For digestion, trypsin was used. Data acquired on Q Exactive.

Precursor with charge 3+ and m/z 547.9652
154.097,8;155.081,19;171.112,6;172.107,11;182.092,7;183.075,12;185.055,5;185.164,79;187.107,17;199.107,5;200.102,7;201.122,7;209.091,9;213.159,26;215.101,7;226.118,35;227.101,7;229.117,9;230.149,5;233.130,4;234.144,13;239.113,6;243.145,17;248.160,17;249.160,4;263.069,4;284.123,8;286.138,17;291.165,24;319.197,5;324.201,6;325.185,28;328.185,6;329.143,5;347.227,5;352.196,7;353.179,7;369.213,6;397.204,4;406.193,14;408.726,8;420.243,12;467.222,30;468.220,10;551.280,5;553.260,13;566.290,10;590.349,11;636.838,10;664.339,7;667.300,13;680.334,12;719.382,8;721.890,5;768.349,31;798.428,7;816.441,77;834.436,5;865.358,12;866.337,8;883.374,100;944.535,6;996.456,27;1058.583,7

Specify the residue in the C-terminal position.
K = lysine.

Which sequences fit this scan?
QAGIDVNKPEGITATK, probability 99%

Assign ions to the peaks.
- 248.160: y2
- 319.197: y3
- 420.243: y4
- 590.349: y6
- 719.382: y7
- 816.441: y8
- 408.726: y8 2+
- 944.535: y9
- 1058.583: y10
- 636.838: y12 2+
- 721.890: y14 2+
- 200.102: b2
- 230.149: y2-H2O
- 798.428: y8-H2O
- 182.092: b2-H2O
- 183.075: b2-NH3
- 239.113: b3-H2O
- 352.196: b4-H2O
- 353.179: b4-NH3
- 467.222: b5-H2O
- 566.290: b6-H2O
- 680.334: b7-H2O
- 172.107: a2
- 284.123: int PEG
- 286.138: int GID
- 328.185: int IDV
- 329.143: int DVN
- 397.204: int PEGI

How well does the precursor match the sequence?
theoretical_mz=547.9651; error=+0.3 ppm.

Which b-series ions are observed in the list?
b2.

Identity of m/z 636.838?
At m/z 636.838: y12 2+, corresponding to the last 12 residues (DVNKPEGITATK), charge 2+.

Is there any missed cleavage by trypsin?
Zero missed sites.